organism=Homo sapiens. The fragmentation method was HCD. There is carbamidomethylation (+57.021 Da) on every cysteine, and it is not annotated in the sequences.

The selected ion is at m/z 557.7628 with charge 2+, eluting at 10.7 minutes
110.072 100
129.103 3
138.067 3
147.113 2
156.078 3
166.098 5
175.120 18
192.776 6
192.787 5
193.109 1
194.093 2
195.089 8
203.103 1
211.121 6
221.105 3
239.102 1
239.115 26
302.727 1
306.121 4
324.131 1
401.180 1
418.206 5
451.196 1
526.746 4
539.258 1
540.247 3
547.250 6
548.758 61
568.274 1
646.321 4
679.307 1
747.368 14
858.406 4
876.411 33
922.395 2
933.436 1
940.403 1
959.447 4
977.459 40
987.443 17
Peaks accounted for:
y1 175.120
y3 418.206
y4 547.250
y5 646.321
y6 747.368
y7 876.411
y8 977.459
b2 239.115
b5 568.274
b8 940.403
y3-NH3 401.180
y7-H2O 858.406
y8-H2O 959.447
b2-H2O 221.105
b4-H2O 451.196
b6-H2O 679.307
b8-H2O 922.395
a2 211.121
precursor-H2O++ 548.758
H immonium 110.072
ID: HTETVEQDR
Certainty: confident
Close rivals: n/a
PTMs: none
Formula: C44H71N15O19
Precursor mass error: +5.4 ppm
Protein match: Cornulin (CRNN, Q9UBG3)
Neutral mass: 1113.511 Da